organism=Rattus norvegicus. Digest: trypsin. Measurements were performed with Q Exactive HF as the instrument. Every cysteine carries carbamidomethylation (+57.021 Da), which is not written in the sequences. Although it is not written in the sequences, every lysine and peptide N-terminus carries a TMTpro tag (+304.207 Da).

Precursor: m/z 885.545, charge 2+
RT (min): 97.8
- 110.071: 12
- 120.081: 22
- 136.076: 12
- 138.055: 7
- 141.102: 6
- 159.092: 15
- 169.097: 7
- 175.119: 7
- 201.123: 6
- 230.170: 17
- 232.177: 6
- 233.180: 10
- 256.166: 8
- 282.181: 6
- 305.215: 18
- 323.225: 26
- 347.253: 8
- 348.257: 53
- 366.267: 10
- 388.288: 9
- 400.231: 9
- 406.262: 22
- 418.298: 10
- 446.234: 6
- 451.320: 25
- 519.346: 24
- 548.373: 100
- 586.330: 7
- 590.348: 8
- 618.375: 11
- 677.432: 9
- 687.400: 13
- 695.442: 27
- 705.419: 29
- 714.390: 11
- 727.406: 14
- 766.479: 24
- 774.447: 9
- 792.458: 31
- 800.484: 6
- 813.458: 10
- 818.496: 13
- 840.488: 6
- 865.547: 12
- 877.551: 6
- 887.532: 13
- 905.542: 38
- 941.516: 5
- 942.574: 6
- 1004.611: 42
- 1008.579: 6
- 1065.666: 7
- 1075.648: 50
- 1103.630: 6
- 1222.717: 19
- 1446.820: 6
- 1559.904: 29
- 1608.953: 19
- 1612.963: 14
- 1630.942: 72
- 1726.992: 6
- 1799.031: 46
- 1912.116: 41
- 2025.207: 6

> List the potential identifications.
#1 TLWSLVAFPK (prob. 99%)

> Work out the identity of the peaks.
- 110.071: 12 [unknown]
- 120.081: 22 [immonium F]
- 136.076: 12 [unknown]
- 138.055: 7 [unknown]
- 141.102: 6 [unknown]
- 159.092: 15 [immonium W]
- 169.097: 7 [unknown]
- 175.119: 7 [unknown]
- 201.123: 6 [internal SL]
- 230.170: 17 [unknown]
- 232.177: 6 [unknown]
- 233.180: 10 [unknown]
- 256.166: 8 [unknown]
- 282.181: 6 [unknown]
- 305.215: 18 [whole tag]
- 323.225: 26 [unknown]
- 347.253: 8 [unknown]
- 348.257: 53 [unknown]
- 366.267: 10 [unknown]
- 388.288: 9 [unknown]
- 400.231: 9 [unknown]
- 406.262: 22 [b1+]
- 418.298: 10 [unknown]
- 446.234: 6 [unknown]
- 451.320: 25 [y1+]
- 519.346: 24 [b2+]
- 548.373: 100 [y2+]
- 586.330: 7 [unknown]
- 590.348: 8 [unknown]
- 618.375: 11 [unknown]
- 677.432: 9 [a3+]
- 687.400: 13 [unknown]
- 695.442: 27 [y3+]
- 705.419: 29 [b3+]
- 714.390: 11 [unknown]
- 727.406: 14 [unknown]
- 766.479: 24 [y4+]
- 774.447: 9 [b4-H2O+]
- 792.458: 31 [b4+]
- 800.484: 6 [unknown]
- 813.458: 10 [unknown]
- 818.496: 13 [unknown]
- 840.488: 6 [unknown]
- 865.547: 12 [y5+]
- 877.551: 6 [a5+]
- 887.532: 13 [b5-H2O+]
- 905.542: 38 [b5+]
- 941.516: 5 [unknown]
- 942.574: 6 [unknown]
- 1004.611: 42 [b6+]
- 1008.579: 6 [unknown]
- 1065.666: 7 [y7+]
- 1075.648: 50 [b7+]
- 1103.630: 6 [unknown]
- 1222.717: 19 [b8+]
- 1446.820: 6 [unknown]
- 1559.904: 29 [unknown]
- 1608.953: 19 [unknown]
- 1612.963: 14 [unknown]
- 1630.942: 72 [unknown]
- 1726.992: 6 [unknown]
- 1799.031: 46 [unknown]
- 1912.116: 41 [unknown]
- 2025.207: 6 [unknown]

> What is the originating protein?
Cullin-5 (Cul5, Q9JJ31), residues 633 to 642.

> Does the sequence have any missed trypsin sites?
Count: 0.